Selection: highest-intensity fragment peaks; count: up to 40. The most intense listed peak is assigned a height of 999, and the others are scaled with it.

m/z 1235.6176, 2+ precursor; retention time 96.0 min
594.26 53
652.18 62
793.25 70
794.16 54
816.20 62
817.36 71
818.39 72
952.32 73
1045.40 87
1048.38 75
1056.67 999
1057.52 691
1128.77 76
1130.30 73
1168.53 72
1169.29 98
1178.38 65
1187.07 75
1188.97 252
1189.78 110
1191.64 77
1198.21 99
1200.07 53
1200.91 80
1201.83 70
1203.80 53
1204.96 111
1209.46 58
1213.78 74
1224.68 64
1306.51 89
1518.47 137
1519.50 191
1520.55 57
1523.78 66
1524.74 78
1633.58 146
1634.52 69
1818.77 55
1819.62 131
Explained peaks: y6 at 816.20, y12 at 1518.47, y14 +WN at 1818.77, y17^2 +PPV at 1056.67, y18^2 +F at 1130.30, b6 at 652.18, b8 +WN at 952.32
Putative peptide: (cam)-GPFPPVWNPITYLDNNNLWR
ID confidence: about even, 40%
Precursor neutral mass: 2469.221 Da

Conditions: Experimental condition: material: liver. The protease here was trypsin. Fragmentation was done with CID. Expect fragment mass errors of up to 0.5 m/z.